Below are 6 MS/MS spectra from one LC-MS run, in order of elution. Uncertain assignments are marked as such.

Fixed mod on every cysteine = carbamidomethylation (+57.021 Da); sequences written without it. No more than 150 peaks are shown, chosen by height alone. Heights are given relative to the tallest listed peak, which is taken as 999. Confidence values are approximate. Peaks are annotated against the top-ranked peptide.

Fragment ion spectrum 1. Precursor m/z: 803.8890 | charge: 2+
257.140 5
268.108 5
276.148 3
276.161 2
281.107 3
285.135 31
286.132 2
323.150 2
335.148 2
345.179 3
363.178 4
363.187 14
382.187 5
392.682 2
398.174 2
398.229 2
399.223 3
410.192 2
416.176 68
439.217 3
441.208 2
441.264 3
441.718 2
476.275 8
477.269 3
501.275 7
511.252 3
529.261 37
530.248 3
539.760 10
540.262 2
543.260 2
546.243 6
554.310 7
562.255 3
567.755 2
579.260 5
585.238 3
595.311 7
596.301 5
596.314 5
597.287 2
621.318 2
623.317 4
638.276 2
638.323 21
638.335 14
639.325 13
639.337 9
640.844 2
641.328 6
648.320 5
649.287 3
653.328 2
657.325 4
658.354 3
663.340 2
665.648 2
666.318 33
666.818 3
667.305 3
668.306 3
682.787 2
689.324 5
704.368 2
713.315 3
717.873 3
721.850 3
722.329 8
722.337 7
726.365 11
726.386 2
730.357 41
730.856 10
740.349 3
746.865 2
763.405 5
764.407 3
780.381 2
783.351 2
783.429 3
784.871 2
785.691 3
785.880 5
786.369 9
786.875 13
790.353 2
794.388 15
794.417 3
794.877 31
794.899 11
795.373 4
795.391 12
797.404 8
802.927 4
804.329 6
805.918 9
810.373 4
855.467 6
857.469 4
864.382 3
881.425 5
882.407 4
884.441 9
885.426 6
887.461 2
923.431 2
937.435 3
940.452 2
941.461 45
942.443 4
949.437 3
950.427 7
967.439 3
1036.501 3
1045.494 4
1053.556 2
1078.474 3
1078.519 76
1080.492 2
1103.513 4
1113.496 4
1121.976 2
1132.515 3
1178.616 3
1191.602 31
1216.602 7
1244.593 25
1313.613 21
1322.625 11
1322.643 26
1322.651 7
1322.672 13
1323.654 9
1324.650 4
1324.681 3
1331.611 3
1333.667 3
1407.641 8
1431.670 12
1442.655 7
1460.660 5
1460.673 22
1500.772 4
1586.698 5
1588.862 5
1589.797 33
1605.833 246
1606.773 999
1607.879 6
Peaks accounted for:
parent	1606.773
y(10)	1078.519
b(3)	416.176
y(9)	941.461
y(13)++	730.357
b(4)	529.261
b(5)	666.318
b(2)	285.135
parent-H2O++	794.877
y(11)	1191.602
y(12)	1322.643
b(11)	1244.593
b(13)	1460.673
b(12)-H2O	1313.613
a(5)	638.323
y(3)	363.187
a(5) M+1	639.325
y(6)	726.365
y(13)++ M+1	730.856
y(10)++	539.760
y(8)	884.441
y(12) M+1	1323.654
y(7)	797.404
y(4)	476.275
b(13)-H2O	1442.655
a(11)	1216.602
b(9)-H2O	950.427
a(2)	257.140
y(11)++	596.301
y(12) M+2	1324.650
b(10)-H2O	1113.496
parent-H2O++ M+1	795.373
b(7)	810.373
b(4)-H2O	511.252
b(12)	1331.611
y(3)-H2O	345.179
b(8)++	441.208
y(7)-NH3	780.381
y(10)++ M+1	540.262
y(5)-H2O	621.318
Possible sequences: {"FHMIHGSASYLSEK": "confident"}
Theoretical neutral mass: 1605.7610 Da
Precursor mass error: +1.5 ppm

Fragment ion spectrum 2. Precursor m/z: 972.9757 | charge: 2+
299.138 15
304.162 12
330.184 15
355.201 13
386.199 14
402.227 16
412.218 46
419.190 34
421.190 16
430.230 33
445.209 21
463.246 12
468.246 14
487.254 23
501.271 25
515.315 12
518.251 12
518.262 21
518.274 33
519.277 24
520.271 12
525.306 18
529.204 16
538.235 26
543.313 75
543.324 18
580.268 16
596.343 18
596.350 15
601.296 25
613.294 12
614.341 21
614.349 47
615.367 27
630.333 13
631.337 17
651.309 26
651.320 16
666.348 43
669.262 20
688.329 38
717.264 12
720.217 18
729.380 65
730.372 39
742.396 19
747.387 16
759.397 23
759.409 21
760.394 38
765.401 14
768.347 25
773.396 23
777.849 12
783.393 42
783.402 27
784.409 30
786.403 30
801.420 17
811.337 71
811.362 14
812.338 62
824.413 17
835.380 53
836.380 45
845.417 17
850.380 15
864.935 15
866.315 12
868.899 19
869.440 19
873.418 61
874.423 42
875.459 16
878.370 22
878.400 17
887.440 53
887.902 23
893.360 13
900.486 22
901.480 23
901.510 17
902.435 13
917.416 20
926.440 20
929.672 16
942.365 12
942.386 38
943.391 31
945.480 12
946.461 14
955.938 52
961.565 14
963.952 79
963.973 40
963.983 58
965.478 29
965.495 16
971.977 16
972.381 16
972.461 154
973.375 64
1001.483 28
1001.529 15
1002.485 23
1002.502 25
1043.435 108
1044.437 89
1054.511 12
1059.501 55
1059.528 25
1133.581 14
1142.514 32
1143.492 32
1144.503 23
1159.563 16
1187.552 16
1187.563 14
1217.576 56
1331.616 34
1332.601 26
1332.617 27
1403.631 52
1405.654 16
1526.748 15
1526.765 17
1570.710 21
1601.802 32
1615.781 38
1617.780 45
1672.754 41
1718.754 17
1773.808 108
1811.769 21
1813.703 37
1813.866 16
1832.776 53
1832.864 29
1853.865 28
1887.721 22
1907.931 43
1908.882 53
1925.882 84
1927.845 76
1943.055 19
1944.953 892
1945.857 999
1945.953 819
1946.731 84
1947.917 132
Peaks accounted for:
parent	1944.953
parent M+1	1945.953
b(6)	543.313
b(8)	729.380
parent-H2O++	963.983
b(10)	887.440
b(7)	614.349
b(5)-H2O	412.218
y(14)	1331.616
y(3)	419.190
b(5)	430.230
b(9)	786.403
b(12)	1001.483
y(14) M+1	1332.617
y(7)	759.397
b(12) M+1	1002.485
y(4)	518.262
b(11)-H2O	926.440
b(10)-H2O	869.440
b(7)-H2O	596.343
b(6)-H2O	525.306
b(18)	1526.765
y(5)	631.337
y(20)-H2O	1813.866
y(12)	1159.563
a(6)	515.315
y(2)	304.162
b(13)-H2O	1054.511
Possible sequences: {"ISGATLADGTGGANGALVDER": "fairly confident"}
Theoretical neutral mass: 1943.9548 Da
Precursor mass error: -9.3 ppm
Taxon: Chryseobacterium nematophagum

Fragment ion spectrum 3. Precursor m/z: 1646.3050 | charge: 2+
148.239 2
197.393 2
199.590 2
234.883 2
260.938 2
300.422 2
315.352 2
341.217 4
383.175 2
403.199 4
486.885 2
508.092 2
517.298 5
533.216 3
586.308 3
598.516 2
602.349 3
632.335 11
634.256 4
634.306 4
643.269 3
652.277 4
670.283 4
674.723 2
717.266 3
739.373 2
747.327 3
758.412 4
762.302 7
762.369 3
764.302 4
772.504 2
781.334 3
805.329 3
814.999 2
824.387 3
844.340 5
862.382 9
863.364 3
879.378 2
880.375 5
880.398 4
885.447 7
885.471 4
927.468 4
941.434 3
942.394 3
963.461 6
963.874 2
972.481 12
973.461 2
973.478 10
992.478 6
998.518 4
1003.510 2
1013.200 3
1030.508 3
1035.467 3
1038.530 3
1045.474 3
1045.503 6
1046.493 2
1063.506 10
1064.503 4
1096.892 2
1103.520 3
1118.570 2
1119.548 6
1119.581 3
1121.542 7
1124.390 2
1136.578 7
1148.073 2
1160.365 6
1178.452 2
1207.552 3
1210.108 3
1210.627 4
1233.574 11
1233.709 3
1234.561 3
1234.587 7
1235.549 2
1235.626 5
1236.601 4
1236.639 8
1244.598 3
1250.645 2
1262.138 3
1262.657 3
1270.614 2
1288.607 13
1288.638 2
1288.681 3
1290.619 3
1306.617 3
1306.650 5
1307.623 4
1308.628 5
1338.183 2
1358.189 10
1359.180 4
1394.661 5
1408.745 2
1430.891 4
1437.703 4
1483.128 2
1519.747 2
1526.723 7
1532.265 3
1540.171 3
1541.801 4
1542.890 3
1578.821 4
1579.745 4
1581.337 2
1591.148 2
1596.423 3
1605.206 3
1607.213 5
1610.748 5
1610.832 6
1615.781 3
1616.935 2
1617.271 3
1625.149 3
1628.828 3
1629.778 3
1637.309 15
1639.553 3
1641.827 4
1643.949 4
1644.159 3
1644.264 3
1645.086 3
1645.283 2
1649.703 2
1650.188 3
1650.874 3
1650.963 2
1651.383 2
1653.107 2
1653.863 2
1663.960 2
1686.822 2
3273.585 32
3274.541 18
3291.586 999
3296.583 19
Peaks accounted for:
parent	3291.586
parent-H2O++	1637.309
b(14)-H2O	1288.607
y(9)	972.481
y(11)	1233.574
y(6)	632.335
b(11)	1063.506
y(9) M+1	973.478
y(11) M+1	1234.587
b(8)-H2O	762.302
y(10)	1119.548
b(10)	992.478
b(11)-H2O	1045.503
b(14) M+2	1308.628
b(11) M+1	1064.503
b(14) M+1	1307.623
b(14)	1306.617
b(13)	1207.552
b(12)-NH3	1103.520
b(11)-NH3	1046.493
b(9)	879.378
Possible sequences: {"DGGNSFTTVLAGSVPNNGSAVINFPNEDIASAR": "tentative"}

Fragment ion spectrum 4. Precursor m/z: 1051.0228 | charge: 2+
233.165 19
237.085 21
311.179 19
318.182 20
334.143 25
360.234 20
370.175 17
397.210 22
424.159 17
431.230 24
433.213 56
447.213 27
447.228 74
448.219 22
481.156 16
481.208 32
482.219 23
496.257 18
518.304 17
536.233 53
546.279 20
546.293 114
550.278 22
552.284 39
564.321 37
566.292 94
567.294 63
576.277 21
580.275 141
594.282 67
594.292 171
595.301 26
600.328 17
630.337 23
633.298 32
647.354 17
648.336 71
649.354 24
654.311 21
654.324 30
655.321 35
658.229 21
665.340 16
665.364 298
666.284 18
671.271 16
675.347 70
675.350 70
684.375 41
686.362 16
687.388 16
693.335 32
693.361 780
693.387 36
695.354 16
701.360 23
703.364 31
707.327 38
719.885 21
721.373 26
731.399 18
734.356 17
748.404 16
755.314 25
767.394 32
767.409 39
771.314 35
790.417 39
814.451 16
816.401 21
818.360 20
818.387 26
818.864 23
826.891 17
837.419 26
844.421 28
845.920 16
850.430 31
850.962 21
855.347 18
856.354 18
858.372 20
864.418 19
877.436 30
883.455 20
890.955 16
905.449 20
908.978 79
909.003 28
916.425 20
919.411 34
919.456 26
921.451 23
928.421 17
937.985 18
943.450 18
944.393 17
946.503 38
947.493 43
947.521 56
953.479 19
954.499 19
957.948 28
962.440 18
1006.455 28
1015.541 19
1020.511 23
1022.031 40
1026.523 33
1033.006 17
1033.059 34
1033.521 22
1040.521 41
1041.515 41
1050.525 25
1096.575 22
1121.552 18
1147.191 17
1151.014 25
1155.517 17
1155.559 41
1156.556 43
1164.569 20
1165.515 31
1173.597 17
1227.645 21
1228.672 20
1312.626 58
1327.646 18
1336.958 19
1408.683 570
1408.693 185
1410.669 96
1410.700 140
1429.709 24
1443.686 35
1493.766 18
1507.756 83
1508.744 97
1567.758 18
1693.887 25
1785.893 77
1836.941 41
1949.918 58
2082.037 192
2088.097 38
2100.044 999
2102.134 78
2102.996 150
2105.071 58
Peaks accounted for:
b(6)	693.361
y(13)	1408.683
a(6)	665.364
b(5)	594.292
y(14)	1507.756
b(4)	447.228
b(6)-H2O	675.350
GEFV internal	433.213
y(10) M+1	1156.556
y(9)	1040.521
y(10)	1155.559
y(7)	767.409
b(7)	790.417
b(9)	946.503
FGEF internal	481.208
y(6)	654.324
FGE internal	334.143
b(13)-H2O	1429.709
b(5)-H2O	576.277
b(3)	318.182
a(2)	233.165
y(8)	953.479
y(4)	496.257
Possible sequences: {"LFGEFVPGVDSWLSASYAR": "fairly confident"}
Theoretical neutral mass: 2100.0316 Da
Precursor mass error: -0.3 ppm

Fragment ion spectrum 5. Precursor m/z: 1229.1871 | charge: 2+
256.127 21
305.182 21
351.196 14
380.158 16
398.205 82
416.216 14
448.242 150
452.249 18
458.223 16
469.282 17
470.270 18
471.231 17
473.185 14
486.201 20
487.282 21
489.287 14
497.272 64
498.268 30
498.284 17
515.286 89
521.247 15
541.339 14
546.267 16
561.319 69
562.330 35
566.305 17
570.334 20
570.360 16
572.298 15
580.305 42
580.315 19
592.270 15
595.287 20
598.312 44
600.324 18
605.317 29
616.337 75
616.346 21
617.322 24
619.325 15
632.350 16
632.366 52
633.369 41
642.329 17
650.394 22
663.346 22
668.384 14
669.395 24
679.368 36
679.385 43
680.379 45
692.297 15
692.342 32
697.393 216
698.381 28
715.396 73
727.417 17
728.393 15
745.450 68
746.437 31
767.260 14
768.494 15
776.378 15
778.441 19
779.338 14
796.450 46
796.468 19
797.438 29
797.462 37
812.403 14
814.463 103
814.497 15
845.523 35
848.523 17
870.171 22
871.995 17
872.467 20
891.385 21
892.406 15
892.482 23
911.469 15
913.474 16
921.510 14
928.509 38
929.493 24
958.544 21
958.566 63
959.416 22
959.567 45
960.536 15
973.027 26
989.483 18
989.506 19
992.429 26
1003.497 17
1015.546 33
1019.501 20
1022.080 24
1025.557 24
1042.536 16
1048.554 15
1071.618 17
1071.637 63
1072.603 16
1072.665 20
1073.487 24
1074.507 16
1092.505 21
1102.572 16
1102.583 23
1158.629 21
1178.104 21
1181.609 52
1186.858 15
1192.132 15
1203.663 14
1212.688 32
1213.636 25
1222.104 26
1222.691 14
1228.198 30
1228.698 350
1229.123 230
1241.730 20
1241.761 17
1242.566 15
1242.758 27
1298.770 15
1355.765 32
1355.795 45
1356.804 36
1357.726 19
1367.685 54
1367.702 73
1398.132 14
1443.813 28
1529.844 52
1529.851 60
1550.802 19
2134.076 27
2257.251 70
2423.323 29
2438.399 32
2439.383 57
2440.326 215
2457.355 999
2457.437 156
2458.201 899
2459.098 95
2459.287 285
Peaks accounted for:
parent	2457.355
b(7)-H2O	697.393
y(4)	448.242
b(8)	814.463
b(5)	515.286
b(4)-H2O	398.205
b(6)	616.337
b(7)	715.396
y(23)	2257.251
y(5)	561.319
y(7)	745.450
b(5)-H2O	497.272
y(9)	958.566
y(10)	1071.637
y(16)	1529.851
y(6)	632.366
b(8)-H2O	796.450
y(14)	1355.795
y(9) M+1	959.567
b(6)-H2O	598.312
y(6) M+1	633.369
b(9)	928.509
y(14) M+1	1356.804
b(10)	1015.546
b(5)-NH3	498.268
b(8)-NH3	797.438
b(7)-NH3	698.381
y(14)-H2O++	669.395
b(11)	1102.583
y(12)	1241.761
y(18)++	871.995
y(13)	1298.770
b(4)	416.216
y(19)++	921.510
Possible sequences: {"SIQSVTVVNSSGGGILNVLALTAEK": "confident"}
Theoretical neutral mass: 2456.3486 Da
Precursor mass error: +4.5 ppm
Taxon: Chryseobacterium nematophagum

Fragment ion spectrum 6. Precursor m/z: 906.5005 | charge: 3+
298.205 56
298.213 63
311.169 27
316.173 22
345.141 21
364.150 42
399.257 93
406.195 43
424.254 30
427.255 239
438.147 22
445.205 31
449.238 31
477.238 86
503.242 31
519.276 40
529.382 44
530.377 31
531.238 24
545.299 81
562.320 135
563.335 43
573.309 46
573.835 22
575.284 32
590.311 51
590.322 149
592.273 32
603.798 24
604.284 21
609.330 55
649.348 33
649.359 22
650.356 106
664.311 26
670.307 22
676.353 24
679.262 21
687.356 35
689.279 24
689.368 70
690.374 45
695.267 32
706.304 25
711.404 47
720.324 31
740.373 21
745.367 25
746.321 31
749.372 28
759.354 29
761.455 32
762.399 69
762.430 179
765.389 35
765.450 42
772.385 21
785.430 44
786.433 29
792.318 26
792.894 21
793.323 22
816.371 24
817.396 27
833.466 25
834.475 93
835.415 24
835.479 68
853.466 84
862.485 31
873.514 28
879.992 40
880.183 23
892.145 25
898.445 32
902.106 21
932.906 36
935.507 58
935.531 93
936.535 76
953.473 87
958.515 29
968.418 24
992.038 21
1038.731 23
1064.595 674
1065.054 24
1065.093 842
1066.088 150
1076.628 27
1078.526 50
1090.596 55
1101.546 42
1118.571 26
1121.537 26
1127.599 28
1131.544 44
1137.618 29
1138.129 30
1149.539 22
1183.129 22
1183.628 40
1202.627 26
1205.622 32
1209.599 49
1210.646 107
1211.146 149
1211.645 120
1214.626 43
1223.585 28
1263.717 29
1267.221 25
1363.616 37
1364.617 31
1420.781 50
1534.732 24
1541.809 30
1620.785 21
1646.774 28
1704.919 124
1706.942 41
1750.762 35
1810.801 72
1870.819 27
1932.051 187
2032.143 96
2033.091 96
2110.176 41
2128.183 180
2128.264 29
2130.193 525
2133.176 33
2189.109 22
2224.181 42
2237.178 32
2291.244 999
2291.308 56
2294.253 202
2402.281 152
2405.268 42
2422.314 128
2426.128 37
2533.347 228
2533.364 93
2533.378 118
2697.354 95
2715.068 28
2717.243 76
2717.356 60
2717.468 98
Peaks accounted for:
y(20)	2291.244
y(19)++ M+1	1065.093
y(19)++	1064.595
b(4)	427.255
y(17)	1932.051
y(19)	2128.183
y(21)-H2O	2402.281
y(21)++ M+1	1211.146
b(5)	590.322
a(5)	562.320
y(15)	1704.919
y(21)++ M+2	1211.645
y(21)++	1210.646
y(22)	2533.364
a(4)	399.257
b(3)	298.213
y(12)	1420.781
y(4)	529.382
LEY internal	406.195
y(19)-H2O	2110.176
PVNL internal	424.254
y(20)-NH3++ M+1	1138.129
y(20)-NH3++	1137.618
y(7)	873.514
PVN internal	311.169
b(20)	2189.109
QTD internal	345.141
Possible sequences: {"ALLEYPVNLGQVGTELFQTDILRK": "fairly confident"}
Theoretical neutral mass: 2716.4800 Da
Precursor mass error: -0.1 ppm

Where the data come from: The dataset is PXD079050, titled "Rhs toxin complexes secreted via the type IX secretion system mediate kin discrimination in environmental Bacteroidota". The sample was prepared from Chryseobacterium nematophagum. Conditions of this sample: material: culture supernatant (secreted proteins); genotype: wild type; time: overnight culture; extract: TCA precipitation. The proteins were cleaved with trypsin. Instrument used: timsTOF HT.